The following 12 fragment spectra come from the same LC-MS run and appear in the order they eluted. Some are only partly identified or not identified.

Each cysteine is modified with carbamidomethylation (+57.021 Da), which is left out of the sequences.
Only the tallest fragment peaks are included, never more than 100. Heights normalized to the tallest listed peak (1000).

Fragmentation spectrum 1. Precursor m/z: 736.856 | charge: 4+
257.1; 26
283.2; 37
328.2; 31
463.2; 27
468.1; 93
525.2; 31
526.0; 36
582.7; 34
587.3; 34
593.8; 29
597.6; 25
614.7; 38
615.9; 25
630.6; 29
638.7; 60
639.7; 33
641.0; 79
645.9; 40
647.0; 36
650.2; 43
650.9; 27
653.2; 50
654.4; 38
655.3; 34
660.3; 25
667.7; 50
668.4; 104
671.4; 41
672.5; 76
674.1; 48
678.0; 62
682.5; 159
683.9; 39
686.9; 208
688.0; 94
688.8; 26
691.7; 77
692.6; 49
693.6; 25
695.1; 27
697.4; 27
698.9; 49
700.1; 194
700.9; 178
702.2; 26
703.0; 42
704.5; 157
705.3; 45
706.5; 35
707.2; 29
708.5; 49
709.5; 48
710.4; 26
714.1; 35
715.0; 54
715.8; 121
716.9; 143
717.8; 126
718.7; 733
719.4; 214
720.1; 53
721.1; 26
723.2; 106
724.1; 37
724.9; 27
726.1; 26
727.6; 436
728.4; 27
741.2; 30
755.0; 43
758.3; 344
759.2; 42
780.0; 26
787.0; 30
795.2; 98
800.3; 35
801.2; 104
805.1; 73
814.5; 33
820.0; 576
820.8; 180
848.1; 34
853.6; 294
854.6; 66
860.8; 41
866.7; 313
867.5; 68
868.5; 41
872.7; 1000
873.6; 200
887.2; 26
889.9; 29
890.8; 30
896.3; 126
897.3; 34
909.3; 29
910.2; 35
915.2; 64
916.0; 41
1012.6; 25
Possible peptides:
1) AGAGAGTGQGAAAGQAHGAPGATAAGSGHSGAAAAAR with an M+2 precursor (0.98)
Assignments: 257.1 is b4, 328.2 is b5, 468.1 is b7-H2O, 587.3 is y7, 671.4 is b9, 758.3 is y28 3+, 820.0 is y30 3+, 853.6 is y31 3+, 872.7 is y32 3+, 896.3 is y33 3+, 1012.6 is y12

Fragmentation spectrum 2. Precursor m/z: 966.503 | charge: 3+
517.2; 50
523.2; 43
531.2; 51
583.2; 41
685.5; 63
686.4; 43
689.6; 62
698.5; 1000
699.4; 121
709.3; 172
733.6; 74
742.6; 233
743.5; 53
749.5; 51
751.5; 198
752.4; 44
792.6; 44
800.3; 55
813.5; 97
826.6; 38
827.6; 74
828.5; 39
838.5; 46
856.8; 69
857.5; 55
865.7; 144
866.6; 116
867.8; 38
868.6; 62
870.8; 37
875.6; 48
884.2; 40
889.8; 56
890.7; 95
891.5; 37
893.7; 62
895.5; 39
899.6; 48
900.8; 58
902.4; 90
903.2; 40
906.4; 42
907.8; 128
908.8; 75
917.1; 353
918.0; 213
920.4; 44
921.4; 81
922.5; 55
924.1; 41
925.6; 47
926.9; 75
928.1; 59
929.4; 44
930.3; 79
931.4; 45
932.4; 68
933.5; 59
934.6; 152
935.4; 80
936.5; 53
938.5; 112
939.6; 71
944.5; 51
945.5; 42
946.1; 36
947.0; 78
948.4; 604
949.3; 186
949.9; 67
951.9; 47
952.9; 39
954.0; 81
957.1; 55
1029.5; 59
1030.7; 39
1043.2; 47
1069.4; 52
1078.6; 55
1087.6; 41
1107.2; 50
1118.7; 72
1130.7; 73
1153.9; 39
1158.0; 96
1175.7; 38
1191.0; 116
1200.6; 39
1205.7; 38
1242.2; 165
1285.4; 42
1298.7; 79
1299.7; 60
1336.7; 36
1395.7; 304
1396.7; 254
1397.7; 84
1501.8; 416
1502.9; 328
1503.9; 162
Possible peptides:
1) LLTSPAGPRPGAPQSAPPATTDAGPAPSTGR with an M+1 precursor (0.85)
2) LLTSPAGPRPGAPQ(deam)SAPPATTDAGPAPSTGR (0.10)
Deamidation and a 13C precursor both add about 1 Da.
Assignments for the first candidate: 517.2 is y5, 583.2 is b6, 685.5 is y7, 698.5 is y15 2+, 742.6 is y8 or b16-H2O 2+, 751.5 is b16 2+, 813.5 is y9, 893.7 is b9, 934.6 is b20 2+, 954.0 is y21 2+, 1118.7 is b12, 1130.7 is y12, 1158.0 is y25 2+, 1191.0 is b26 2+, 1298.7 is y14, 1299.7 is y14 13C, 1395.7 is y15, 1396.7 is y15 13C, 1501.8 is b16, 1502.9 is b16 13C

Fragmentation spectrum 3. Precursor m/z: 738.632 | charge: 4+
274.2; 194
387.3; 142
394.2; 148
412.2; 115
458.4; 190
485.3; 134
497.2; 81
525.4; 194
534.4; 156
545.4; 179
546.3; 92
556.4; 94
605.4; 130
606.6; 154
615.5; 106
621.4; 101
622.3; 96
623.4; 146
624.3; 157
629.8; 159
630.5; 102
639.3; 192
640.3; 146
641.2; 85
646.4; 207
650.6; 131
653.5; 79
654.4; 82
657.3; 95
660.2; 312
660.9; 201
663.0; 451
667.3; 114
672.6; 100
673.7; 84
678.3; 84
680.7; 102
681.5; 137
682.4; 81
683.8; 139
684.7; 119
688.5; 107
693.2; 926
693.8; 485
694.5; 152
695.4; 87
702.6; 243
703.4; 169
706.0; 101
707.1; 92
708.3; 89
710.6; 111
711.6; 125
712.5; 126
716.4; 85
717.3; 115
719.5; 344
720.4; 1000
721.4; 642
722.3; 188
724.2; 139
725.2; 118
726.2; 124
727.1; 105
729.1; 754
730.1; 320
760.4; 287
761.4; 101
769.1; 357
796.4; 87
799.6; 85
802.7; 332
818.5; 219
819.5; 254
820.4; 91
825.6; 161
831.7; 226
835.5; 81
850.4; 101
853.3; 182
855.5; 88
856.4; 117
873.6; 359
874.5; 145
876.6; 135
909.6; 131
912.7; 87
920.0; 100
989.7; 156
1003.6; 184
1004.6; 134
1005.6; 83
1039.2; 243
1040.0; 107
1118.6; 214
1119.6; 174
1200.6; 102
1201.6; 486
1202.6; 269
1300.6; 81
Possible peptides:
1) RVAIVDFDVHHGNGTQACVINTSPSVR with an M+2 precursor (0.45)
2) RVAIVDFDVHHGN(deam)GTQACVINTSPSVR with an M+1 precursor (0.30)
3) something else (0.25)
Deamidation and a 13C precursor both add about 1 Da.
Assignments for the first candidate: 274.2 is y2, 458.4 is y4, 545.4 is y5, 646.4 is y6, 654.4 is b6, 660.2 is b18 3+, 693.2 is b19 3+, 717.3 is y13 2+ or y20 3+, 760.4 is y7, 761.4 is y7 13C, 769.1 is b21 3+, 802.7 is y15 2+ or b22 3+, 873.6 is y8, 874.5 is y8 13C, 909.6 is b17 2+, 989.7 is b18 2+, 1039.2 is b19 2+

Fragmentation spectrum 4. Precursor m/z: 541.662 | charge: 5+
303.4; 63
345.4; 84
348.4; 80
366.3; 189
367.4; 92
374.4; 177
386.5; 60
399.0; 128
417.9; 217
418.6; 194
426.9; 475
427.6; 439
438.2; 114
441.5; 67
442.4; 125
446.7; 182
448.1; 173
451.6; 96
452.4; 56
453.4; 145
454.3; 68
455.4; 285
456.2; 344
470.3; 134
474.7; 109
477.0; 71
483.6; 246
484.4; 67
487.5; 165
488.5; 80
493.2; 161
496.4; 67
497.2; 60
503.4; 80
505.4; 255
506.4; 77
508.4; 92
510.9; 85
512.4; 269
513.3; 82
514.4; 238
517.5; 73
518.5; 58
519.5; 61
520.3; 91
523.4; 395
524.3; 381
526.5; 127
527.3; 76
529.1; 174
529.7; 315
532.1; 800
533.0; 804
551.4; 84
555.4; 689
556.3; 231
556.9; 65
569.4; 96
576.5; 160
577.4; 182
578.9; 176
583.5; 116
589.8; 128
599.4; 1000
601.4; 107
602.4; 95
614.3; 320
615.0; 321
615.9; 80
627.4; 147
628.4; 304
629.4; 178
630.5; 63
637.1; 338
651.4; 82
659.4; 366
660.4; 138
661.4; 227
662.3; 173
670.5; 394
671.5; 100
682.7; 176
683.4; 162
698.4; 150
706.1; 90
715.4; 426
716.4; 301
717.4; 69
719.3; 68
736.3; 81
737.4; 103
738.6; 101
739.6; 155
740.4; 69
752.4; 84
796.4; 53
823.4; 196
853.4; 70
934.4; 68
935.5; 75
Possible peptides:
1) RRPEMHMFAAHWDELHGDIAGAR with an M+1 precursor (0.99)
Assignments: 374.4 is y4, 577.4 is y11 2+, 578.9 is b9 2+, 614.3 is b10 2+, 659.4 is y7, 660.4 is y7 13C, 670.5 is y12 2+ or b5, 796.4 is y8

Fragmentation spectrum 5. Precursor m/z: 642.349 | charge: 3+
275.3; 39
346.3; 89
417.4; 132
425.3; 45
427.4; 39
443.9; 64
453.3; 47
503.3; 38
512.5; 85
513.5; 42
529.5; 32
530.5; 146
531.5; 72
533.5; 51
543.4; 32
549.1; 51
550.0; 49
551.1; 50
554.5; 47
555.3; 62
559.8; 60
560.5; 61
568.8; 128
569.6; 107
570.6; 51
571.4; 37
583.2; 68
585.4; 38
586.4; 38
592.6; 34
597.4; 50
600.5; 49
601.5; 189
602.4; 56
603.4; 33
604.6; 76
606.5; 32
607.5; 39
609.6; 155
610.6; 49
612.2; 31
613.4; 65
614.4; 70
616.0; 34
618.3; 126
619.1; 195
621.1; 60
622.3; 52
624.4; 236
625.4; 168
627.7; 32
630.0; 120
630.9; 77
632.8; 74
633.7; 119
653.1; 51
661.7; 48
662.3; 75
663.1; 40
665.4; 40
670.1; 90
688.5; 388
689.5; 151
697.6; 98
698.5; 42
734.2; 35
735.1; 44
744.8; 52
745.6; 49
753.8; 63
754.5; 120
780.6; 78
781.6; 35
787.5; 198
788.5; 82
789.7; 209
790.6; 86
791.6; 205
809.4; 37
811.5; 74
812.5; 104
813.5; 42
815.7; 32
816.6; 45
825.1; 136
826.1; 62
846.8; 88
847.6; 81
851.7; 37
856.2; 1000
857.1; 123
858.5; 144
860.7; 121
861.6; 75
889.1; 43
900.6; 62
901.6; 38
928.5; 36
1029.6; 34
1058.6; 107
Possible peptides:
1) GHVAAGATTQELVSALAAAGK with an M+2 precursor (0.99)
Assignments: 275.3 is y3, 346.3 is y4, 417.4 is y5, 512.5 is b11 2+, 530.5 is y6, 568.8 is b12 2+, 601.5 is y7, 602.4 is y7 13C, 609.6 is b13-H2O 2+, 618.3 is b13 2+, 630.0 is y13 2+, 665.4 is b8, 688.5 is y8, 689.5 is y8 13C, 697.6 is b15 2+, 787.5 is y9, 788.5 is y9 13C, 789.7 is b17 2+, 825.1 is b18 2+, 856.2 is y19-H2O 2+, 860.7 is b19 2+, 900.6 is y10, 901.6 is y10 13C, 1029.6 is y11

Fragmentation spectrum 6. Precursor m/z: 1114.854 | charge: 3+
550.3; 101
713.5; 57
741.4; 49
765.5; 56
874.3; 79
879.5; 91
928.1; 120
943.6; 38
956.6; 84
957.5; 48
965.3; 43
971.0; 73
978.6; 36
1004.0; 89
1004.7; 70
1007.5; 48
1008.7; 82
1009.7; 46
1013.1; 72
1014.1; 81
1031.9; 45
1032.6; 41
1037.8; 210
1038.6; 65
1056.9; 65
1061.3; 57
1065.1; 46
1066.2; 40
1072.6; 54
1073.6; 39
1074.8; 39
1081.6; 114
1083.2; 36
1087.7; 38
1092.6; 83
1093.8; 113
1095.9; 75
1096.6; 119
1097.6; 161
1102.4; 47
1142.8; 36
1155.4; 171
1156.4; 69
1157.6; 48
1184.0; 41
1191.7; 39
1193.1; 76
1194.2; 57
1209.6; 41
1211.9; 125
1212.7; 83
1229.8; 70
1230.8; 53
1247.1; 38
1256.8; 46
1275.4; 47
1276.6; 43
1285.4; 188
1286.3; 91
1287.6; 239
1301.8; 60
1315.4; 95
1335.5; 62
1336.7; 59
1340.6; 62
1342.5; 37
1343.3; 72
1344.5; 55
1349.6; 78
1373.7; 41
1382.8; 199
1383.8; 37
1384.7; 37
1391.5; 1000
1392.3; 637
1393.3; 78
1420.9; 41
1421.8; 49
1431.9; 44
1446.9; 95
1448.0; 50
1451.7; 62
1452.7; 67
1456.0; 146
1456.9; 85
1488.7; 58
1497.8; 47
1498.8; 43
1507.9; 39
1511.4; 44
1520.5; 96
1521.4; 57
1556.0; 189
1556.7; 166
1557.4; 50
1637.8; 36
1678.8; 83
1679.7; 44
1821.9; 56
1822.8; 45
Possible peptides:
1) VMAEEPDFLTSDGSDHQHDSSVGSVGLTLPGR with an M+2 precursor (0.80)
2) VMAEEPDFLTSDGSDHQ(deam)HDSSVGSVGLTLPGR with an M+1 precursor (0.20)
Deamidation and a 13C precursor both add about 1 Da.
Assignments for the first candidate: 713.5 is y7, 928.1 is y27 3+, 956.6 is y10, 957.5 is y10 13C, 1004.0 is y20 2+, 1014.1 is y29 3+, 1032.6 is b9, 1081.6 is y31 3+, 1142.8 is y12, 1155.4 is y23 2+, 1193.1 is b22 2+, 1211.9 is y24 2+, 1229.8 is y13, 1230.8 is y13 13C, 1285.4 is y25 2+, 1335.5 is b12, 1336.7 is b12 13C, 1391.5 is y27 2+, 1446.9 is y28-H2O 2+, 1456.0 is y28 2+, 1520.5 is y29 2+, 1556.0 is y30 2+

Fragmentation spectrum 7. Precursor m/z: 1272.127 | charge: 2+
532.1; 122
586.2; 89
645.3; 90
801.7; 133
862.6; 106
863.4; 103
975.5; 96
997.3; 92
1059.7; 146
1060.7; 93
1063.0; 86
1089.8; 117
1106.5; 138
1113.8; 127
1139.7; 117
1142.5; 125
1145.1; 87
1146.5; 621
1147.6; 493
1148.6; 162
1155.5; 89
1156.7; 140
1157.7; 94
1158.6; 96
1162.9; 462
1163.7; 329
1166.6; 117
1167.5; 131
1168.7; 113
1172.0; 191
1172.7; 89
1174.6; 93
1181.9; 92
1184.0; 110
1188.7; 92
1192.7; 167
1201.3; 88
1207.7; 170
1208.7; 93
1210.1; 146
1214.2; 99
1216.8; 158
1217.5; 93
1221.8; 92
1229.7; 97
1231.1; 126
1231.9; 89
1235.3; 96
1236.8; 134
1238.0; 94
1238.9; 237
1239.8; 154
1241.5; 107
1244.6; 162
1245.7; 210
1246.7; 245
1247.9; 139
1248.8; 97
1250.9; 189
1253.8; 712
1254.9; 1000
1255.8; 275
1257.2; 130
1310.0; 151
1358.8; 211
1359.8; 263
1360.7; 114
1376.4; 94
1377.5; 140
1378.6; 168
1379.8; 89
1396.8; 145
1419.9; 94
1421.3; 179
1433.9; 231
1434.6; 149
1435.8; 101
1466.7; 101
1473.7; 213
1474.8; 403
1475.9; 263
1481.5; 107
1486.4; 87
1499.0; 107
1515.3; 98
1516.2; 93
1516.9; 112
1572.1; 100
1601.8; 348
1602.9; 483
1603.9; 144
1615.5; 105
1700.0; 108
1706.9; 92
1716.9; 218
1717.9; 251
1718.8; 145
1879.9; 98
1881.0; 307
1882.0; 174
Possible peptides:
1) QAMAFLYDKDLVGNLFENAPER with an M+2 precursor (0.70)
2) QAMAFLYDKDLVGN(deam)LFENAPER with an M+1 precursor (0.20)
3) Q(deam)AMAFLYDKDLVGNLFENAPER with an M+1 precursor (0.05)
Deamidation and a 13C precursor both add about 1 Da.
Assignments for the first candidate: 586.2 is y5, 645.3 is b6-NH3, 801.7 is y14 2+, 862.6 is y7, 975.5 is y8, 1146.5 is y10, 1147.6 is y10 13C, 1155.5 is a10, 1166.6 is b10-NH3, 1245.7 is y11, 1358.8 is y12, 1473.7 is y13, 1601.8 is y14, 1716.9 is y15, 1717.9 is y15 13C, 1879.9 is y16

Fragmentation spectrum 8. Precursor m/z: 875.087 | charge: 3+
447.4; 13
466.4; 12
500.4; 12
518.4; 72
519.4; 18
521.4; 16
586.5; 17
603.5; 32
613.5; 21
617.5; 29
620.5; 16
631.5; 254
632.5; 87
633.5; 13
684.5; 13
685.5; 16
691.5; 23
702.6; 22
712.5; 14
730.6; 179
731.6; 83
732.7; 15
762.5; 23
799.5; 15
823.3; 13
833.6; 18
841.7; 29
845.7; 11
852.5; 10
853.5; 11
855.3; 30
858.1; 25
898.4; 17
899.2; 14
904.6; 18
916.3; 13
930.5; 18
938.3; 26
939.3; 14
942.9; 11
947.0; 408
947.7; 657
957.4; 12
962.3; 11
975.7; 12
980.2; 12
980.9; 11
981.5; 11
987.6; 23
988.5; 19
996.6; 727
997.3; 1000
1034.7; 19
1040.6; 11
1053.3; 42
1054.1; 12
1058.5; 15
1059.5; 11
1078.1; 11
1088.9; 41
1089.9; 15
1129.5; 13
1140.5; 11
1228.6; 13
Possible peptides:
1) GFELAIVPSPNQDNPLMDGYTTDK with an M+1 precursor (0.90)
Assignments: 518.4 is b5, 519.4 is b5 13C, 603.5 is a6, 613.5 is b6-H2O, 631.5 is b6, 632.5 is b6 13C, 702.6 is a7, 730.6 is b7, 731.6 is b7 13C, 855.3 is y15 2+, 947.0 is y17 2+, 987.6 is y18-H2O 2+, 996.6 is y18 2+, 1053.3 is y19 2+, 1088.9 is y20 2+

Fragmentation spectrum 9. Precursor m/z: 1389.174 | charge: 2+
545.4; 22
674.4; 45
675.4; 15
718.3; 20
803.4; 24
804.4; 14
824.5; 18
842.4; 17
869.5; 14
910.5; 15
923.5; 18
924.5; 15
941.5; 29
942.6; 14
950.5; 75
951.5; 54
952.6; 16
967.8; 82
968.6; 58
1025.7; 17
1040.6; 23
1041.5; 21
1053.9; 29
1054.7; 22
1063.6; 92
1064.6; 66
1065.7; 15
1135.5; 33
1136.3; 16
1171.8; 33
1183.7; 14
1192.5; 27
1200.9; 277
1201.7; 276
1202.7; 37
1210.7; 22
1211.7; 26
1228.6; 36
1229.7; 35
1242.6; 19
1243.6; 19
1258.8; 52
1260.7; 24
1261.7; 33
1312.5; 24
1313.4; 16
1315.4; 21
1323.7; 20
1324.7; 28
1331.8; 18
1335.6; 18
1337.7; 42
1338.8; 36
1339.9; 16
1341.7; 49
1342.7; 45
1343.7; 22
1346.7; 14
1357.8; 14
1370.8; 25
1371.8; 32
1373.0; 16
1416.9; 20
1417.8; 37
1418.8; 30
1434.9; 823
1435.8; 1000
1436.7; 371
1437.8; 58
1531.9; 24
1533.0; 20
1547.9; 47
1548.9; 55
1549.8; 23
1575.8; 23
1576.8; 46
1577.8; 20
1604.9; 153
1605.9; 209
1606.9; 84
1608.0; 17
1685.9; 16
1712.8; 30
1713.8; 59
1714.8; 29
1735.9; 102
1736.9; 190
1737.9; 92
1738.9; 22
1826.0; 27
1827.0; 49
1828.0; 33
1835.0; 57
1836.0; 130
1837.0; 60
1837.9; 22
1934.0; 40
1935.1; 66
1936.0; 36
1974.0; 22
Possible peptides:
1) FLDMYGDVVMGIPHHLFEEQ(deam)LER with an M+1 precursor (0.90)
Assignments: 842.4 is b7, 923.5 is b8-H2O, 941.5 is b8, 942.6 is b8 13C, 951.5 is y7, 952.6 is y7 13C, 967.8 is y16 2+, 1040.6 is b9, 1064.6 is y8, 1065.7 is y8 13C, 1201.7 is y9, 1202.7 is y9 13C, 1210.7 is b11-H2O, 1228.6 is b11, 1229.7 is b11 13C, 1258.8 is y21 2+, 1315.4 is y22 2+, 1323.7 is b12-H2O, 1338.8 is y10, 1339.9 is y10 13C, 1341.7 is b12, 1342.7 is b12 13C, 1417.8 is y11-H2O, 1435.8 is y11, 1436.7 is y11 13C, 1531.9 is y12-NH3, 1533.0 is y12-NH3 13C, 1547.9 is a14, 1548.9 is y12, 1549.8 is y12 13C, 1575.8 is b14, 1605.9 is y13, 1606.9 is y13 13C, 1712.8 is b15, 1736.9 is y14, 1737.9 is y14 13C, 1826.0 is b16, 1836.0 is y15, 1837.0 is y15 13C, 1935.1 is y16, 1936.0 is y16 13C

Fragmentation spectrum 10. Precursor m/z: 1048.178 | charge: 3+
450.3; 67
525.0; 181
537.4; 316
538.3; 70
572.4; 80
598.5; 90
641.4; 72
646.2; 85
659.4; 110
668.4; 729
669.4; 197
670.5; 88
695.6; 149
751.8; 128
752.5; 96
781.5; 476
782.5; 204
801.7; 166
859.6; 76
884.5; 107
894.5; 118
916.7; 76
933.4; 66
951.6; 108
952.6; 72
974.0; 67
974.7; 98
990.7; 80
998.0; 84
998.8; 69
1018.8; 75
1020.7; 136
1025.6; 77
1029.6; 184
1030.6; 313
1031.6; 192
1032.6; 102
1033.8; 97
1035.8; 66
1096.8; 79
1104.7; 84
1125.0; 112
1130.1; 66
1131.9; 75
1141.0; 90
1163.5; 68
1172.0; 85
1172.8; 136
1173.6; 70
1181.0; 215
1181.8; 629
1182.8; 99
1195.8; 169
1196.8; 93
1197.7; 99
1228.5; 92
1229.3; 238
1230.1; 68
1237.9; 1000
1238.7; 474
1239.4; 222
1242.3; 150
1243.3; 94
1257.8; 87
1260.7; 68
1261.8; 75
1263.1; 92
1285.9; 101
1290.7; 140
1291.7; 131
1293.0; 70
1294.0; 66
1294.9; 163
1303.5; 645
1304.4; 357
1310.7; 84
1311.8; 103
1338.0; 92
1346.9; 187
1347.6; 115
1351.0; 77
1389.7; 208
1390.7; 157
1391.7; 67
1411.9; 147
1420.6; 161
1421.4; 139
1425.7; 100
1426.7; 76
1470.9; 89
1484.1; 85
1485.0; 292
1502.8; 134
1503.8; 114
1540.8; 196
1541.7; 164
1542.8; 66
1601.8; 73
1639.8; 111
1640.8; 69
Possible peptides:
1) HTVAYSPGAYGWVIVDDDFPGLIMSFQR with an M+1 precursor (0.99)
Assignments: 450.3 is y3, 537.4 is y4, 538.3 is y4 13C, 572.4 is b5, 598.5 is y10 2+, 641.4 is b6-H2O, 646.2 is b12 2+, 659.4 is b6, 668.4 is y5, 669.4 is y5 13C, 695.6 is b13 2+, 781.5 is y6, 782.5 is y6 13C, 801.7 is b15 2+, 884.5 is b9, 894.5 is y7, 916.7 is b17 2+, 951.6 is y8, 952.6 is y8 13C, 974.0 is b18 2+, 1029.6 is b10-H2O, 1030.6 is y9-H2O, 1104.7 is b11, 1195.8 is y10, 1196.8 is y10 13C, 1237.9 is b23 2+, 1242.3 is y22 2+, 1285.9 is y23 2+, 1290.7 is b12, 1291.7 is b12 13C, 1303.5 is b24 2+, 1310.7 is y11, 1338.0 is b25-H2O 2+, 1346.9 is b25 2+, 1389.7 is b13, 1390.7 is b13 13C, 1425.7 is y12, 1426.7 is y12 13C, 1502.8 is b14 or y27 2+, 1540.8 is y13, 1541.7 is y13 13C, 1601.8 is b15, 1639.8 is y14, 1640.8 is y14 13C

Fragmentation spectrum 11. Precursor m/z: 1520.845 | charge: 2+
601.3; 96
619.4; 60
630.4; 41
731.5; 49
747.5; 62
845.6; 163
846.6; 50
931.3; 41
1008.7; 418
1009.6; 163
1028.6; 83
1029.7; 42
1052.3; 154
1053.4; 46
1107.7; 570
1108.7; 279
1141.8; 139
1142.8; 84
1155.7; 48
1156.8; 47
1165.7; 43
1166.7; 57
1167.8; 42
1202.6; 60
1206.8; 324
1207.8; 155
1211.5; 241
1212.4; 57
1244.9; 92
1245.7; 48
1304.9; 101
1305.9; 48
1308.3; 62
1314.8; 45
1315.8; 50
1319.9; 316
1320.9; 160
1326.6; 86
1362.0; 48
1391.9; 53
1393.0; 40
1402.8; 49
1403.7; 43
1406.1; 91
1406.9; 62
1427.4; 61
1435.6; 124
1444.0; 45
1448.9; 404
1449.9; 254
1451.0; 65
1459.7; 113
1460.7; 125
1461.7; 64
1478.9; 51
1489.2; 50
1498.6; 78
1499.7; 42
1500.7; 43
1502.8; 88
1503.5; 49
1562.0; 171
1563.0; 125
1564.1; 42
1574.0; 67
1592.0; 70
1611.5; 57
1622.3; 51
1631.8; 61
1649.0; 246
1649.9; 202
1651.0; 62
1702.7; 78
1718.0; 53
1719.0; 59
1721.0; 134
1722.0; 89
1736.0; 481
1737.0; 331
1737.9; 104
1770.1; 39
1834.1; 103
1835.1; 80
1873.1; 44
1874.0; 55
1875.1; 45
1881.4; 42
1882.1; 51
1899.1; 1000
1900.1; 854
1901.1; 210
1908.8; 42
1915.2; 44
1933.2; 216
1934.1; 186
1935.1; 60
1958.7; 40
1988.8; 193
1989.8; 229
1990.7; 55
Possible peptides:
1) VAFATEKPALIYSSIELVVYNTGATLIR with an M+1 precursor (0.99)
Assignments: 601.3 is b6-H2O, 619.4 is b6, 630.4 is y6, 731.5 is y7, 747.5 is b7, 845.6 is y8, 846.6 is y8 13C, 1008.7 is y9, 1009.6 is y9 13C, 1028.6 is b10, 1029.7 is b10 13C, 1107.7 is y10, 1108.7 is y10 13C, 1141.8 is b11, 1142.8 is b11 13C, 1206.8 is y11, 1207.8 is y11 13C, 1211.5 is y22 2+, 1304.9 is b12, 1305.9 is b12 13C, 1319.9 is y12, 1320.9 is y12 13C, 1326.6 is y24 2+, 1362.0 is y25 2+, 1391.9 is b13, 1393.0 is b13 13C, 1435.6 is y26 2+, 1448.9 is y13, 1449.9 is y13 13C, 1478.9 is b14, 1562.0 is y14, 1563.0 is y14 13C, 1574.0 is b15-H2O, 1592.0 is b15, 1649.0 is y15, 1649.9 is y15 13C, 1718.0 is y16-H2O, 1721.0 is b16, 1722.0 is b16 13C, 1736.0 is y16, 1737.0 is y16 13C, 1834.1 is b17, 1835.1 is b17 13C, 1899.1 is y17, 1900.1 is y17 13C, 1915.2 is b18-H2O, 1933.2 is b18, 1934.1 is b18 13C

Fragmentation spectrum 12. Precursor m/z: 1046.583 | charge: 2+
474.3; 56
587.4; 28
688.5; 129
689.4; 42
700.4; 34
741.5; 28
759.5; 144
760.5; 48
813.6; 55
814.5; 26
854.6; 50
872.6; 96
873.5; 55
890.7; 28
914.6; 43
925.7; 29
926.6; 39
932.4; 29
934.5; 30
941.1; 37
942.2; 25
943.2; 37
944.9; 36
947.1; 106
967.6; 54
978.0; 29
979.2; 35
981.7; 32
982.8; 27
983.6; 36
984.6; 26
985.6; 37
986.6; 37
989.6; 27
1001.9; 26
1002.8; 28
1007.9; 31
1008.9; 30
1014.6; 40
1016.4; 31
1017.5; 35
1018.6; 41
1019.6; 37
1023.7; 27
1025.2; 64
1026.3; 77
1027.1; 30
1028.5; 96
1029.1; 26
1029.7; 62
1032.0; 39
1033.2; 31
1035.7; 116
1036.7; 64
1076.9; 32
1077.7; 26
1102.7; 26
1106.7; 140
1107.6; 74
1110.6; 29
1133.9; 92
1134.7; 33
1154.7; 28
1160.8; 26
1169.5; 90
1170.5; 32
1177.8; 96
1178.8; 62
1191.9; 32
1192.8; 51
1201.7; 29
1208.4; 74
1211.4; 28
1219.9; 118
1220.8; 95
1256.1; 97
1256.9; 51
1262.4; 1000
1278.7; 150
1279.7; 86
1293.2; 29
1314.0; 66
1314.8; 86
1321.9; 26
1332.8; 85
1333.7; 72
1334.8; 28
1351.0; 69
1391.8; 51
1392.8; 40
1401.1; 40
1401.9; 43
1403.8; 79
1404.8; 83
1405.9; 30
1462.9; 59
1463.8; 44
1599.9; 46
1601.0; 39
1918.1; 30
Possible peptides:
1) MVADLVAITAAYLATLDALR with an M+1 precursor (0.99)
Assignments: 474.3 is y4, 587.4 is y5, 688.5 is y6, 689.4 is y6 13C, 700.4 is b7, 741.5 is y7-H2O, 759.5 is y7, 760.5 is y7 13C, 813.6 is b8, 814.5 is b8 13C, 854.6 is y8-H2O, 872.6 is y8, 873.5 is y8 13C, 914.6 is b9, 967.6 is b10-H2O, 985.6 is b10, 1035.7 is y9, 1036.7 is y9 13C, 1106.7 is y10, 1107.6 is y10 13C, 1177.8 is y11, 1178.8 is y11 13C, 1201.7 is b12-H2O, 1278.7 is y12, 1279.7 is y12 13C, 1314.8 is b13-H2O, 1332.8 is b13, 1333.7 is b13 13C, 1391.8 is y13, 1392.8 is y13 13C, 1403.8 is b14, 1404.8 is b14 13C, 1462.9 is y14, 1463.8 is y14 13C, 1599.9 is b16-H2O, 1601.0 is b16-H2O 13C

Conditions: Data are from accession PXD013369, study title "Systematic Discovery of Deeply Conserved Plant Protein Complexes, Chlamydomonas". The sample under study is from Chlamydomonas reinhardtii. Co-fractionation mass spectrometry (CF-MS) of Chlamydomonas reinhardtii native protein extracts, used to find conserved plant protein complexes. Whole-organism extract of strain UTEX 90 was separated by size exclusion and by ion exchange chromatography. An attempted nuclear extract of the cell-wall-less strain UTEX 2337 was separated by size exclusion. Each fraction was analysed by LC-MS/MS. Sample conditions: run type: fraction series; material: whole cells; fraction: 50. For digestion, trypsin was used. These are CID spectra. Expect fragment mass errors of up to 0.5 m/z.